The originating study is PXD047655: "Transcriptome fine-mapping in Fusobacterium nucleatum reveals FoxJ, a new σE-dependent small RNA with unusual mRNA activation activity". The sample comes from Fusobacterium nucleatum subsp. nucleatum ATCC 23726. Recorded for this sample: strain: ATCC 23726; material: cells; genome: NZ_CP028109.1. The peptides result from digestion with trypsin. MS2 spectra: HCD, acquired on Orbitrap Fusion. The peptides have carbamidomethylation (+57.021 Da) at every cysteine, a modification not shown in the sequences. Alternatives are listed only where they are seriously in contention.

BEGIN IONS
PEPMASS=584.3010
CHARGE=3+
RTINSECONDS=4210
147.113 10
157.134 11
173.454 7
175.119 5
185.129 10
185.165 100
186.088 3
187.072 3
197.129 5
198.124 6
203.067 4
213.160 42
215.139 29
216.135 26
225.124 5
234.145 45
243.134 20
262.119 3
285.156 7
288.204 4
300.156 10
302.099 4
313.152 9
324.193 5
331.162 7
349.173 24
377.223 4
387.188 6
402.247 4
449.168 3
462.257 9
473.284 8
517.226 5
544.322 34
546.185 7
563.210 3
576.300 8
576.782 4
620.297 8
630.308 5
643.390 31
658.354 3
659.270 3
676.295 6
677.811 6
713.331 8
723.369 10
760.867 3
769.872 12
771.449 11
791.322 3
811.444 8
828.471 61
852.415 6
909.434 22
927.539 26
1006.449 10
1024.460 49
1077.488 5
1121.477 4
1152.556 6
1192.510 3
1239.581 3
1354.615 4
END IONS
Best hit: IVLADSKN[Deamidated]GEFNIDSK (prob. 99%)
Monoisotopic mass: 1749.8785 Da
Precursor mass error: +1.5 ppm
Explained intensity: 58%
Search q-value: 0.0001
Species: Fusobacterium nucleatum
Order not shown by the fragments: I1-V2
Ions assigned: {"147.113": "y1+", "157.134": "int. LA-CO", "185.129": "int. LA", "185.165": "a2+", "187.072": "int. AD", "203.067": "int. DS", "213.160": "b2+", "216.135": "y2-H2O+", "234.145": "y2+", "262.119": "int. FN", "300.156": "int. LAD", "302.099": "int. N[Deamidated]GE", "331.162": "y3-H2O+", "349.173": "y3+", "387.188": "int. LADS", "449.168": "int. N[Deamidated]GEF", "462.257": "y4+", "576.300": "y5+", "576.782": "y10++", "620.297": "y11++", "677.811": "y12++", "713.331": "y13++", "723.369": "y6+", "760.867": "y14-H2O++", "769.872": "y14++", "852.415": "y7+", "909.434": "y8+", "1006.449": "y9-H2O+", "1024.460": "y9+", "1152.556": "y10+", "1239.581": "y11+", "1354.615": "y12+"}